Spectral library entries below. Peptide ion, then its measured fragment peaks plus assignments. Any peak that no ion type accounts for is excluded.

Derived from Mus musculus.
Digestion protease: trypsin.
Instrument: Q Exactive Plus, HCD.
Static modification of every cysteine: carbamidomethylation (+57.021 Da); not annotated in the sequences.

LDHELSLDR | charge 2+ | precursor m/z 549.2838
84.045	12	Imm-E-H2O
86.097	100	Imm-L/I
102.055	10	Imm-E
110.071	73	Imm-H
112.087	8	Imm-R-NH3
158.092	9	y1-NH3
175.118	45	y1
201.123	54	a2
229.117	14	b2
366.176	10	b3
382.133	6	internal DHE
435.226	32	y7++
490.261	11	y4
492.740	7	y8++
540.278	6	precursor-H2O++
603.345	25	y5
732.387	28	y6
Chance of being right: 0.99

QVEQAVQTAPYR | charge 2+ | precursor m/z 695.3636
101.071	27	a1
102.055	25	Imm-E
136.075	13	Imm-Y
175.119	33	y1
200.139	89	a2
210.124	30	b2-H2O
211.108	22	b2-NH3
228.134	31	b2
240.097	27	internal EQ-H2O
258.108	28	internal EQ
261.123	8	internal PY
299.170	8	internal QAV
311.134	16	internal EQA-H2O
329.144	9	internal EQA
339.165	22	b3-H2O
340.150	26	b3-NH3
357.176	27	b3
418.208	24	y3-NH3
428.213	8	internal VEQA
435.235	64	y3
467.224	15	b4-H2O
468.208	36	b4-NH3
506.272	36	y4
538.263	12	b5-H2O
539.245	45	b5-NH3
556.275	10	b5
607.318	59	y5
686.353	68	precursor-H2O++
717.365	10	y6-H2O
718.354	18	y6-NH3
735.377	98	y6
834.445	80	y7
905.484	80	y8
1016.517	13	y9-NH3
1033.541	55	y9
1144.569	8	y10-H2O
1145.567	9	y10-NH3
1162.583	100	y10
Chance of being right: 0.90

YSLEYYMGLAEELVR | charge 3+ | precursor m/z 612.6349
136.075	70	Imm-Y
143.117	17	internal GL-CO
158.091	6	y1-NH3
171.112	9	internal GL
173.091	10	internal AE-CO
173.127	10	internal SL-CO
175.118	34	y1
183.112	5	internal SL-H2O
185.164	7	internal LV-CO
201.086	12	internal AE
201.123	15	internal SL
213.159	6	internal LV
215.139	7	internal LE-CO
223.106	8	a2
242.149	8	internal GLA
243.132	12	internal LE
251.101	7	b2
257.160	8	y2-NH3
274.186	14	y2
293.112	7	internal EY
299.139	7	internal YY-CO
312.155	5	internal SLE-H2O
327.132	7	internal YY
330.128	7	internal AEE
330.166	6	internal SLE
346.175	6	b3-H2O
372.178	5	internal EEL
387.269	23	y3
406.197	5	internal LEY
443.214	5	internal LAEE
475.217	11	b4-H2O
493.228	12	b4
516.312	58	y4
627.343	9	y5-H2O
638.277	9	b5-H2O
645.354	66	y5
656.290	8	b5
716.391	100	y6
829.476	12	y7
886.495	54	y8
1017.535	14	y9
Chance of being right: 0.99

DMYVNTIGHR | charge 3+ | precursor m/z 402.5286
86.097	100	Imm-L/I
87.056	24	Imm-N
88.040	13	a1
104.053	12	Imm-M
110.071	10	Imm-H
136.075	75	Imm-Y
175.118	27	y1
187.143	10	internal TI-CO
195.087	5	internal GH
197.128	4	internal TI-H2O
214.118	3	internal VN
215.137	8	internal TI
216.098	6	internal NT
219.079	44	a2
235.143	43	internal YV-CO
247.074	10	b2
263.139	11	internal YV
349.190	3	y6++
369.198	44	y3
482.282	17	y4
583.330	16	y5
679.359	5	y6-H2O
680.347	10	y6-NH3
697.370	48	y6
796.434	6	y7
Chance of being right: 0.99

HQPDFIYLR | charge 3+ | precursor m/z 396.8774
84.045	4	Imm-Q-NH3
86.097	100	Imm-L/I
88.040	2	Imm-D
101.071	5	Imm-Q
110.071	24	Imm-H
112.087	3	Imm-R-NH3
120.081	58	Imm-F
136.076	28	Imm-Y
158.092	6	y1-NH3
175.119	43	y1
213.087	3	internal PD
248.113	6	b2-H2O
249.098	20	b2-NH3
249.159	16	internal IY-CO
266.124	64	b2
271.176	8	y2-NH3
277.155	6	internal IY
288.202	19	y2
341.146	2	internal QPD
434.241	5	y3-NH3
451.266	84	y3
478.203	19	b4
564.349	16	y4
597.277	6	a5
607.262	3	b5-H2O
608.247	3	b5-NH3
625.272	17	b5
711.417	4	y5
Chance of being right: 0.99